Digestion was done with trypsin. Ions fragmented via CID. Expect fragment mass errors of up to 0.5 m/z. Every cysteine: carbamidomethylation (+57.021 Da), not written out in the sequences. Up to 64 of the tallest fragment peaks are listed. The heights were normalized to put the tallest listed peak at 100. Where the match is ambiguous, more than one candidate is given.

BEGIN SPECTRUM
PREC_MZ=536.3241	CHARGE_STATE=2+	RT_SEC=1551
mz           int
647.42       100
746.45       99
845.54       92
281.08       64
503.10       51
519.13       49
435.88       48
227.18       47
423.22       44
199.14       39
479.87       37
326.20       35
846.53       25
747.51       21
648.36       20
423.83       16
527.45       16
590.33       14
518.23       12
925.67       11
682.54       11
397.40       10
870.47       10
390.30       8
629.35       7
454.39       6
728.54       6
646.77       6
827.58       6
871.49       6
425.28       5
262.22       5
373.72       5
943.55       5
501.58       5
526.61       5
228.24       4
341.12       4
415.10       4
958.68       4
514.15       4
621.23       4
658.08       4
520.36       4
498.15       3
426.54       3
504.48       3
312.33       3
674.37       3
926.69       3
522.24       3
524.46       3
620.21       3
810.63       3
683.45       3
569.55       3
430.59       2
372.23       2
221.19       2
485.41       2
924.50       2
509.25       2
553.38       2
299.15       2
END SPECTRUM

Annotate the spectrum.
ion	m/z
y2+	262.22
y3+	390.30
y5+	590.33
y6+	647.42
y7+	746.45
y7++	373.72
y8+	845.54
y8++	423.22
y9+	958.68
y9++	479.87
b2+	227.18
b3+	326.20
b4+	425.28
b6+	553.38
b7+	682.54
b8+	810.63
b9+	925.67
y3-H2O+	372.23
y6-H2O+	629.35
y7-H2O+	728.54
y8-H2O+	827.58
a2+	199.14
a4+	397.40
p-H2O++	527.45
y6+ isotope	648.36
b7+ isotope	683.45
y7+ isotope	747.51
y8+ isotope	846.53
b9+ isotope	926.69

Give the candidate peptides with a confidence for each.
  ILVVGAEKDK | 0.99

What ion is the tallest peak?
m/z 647.42 represents y6+, namely the last 6 residues (GAEKDK), charge 1+.

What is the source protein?
Probable manganese-dependent inorganic pyrophosphatase (ppaC, P65752), residues 264 to 273.

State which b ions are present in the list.
b2, b3, b4, b6, b7, b8 and b9.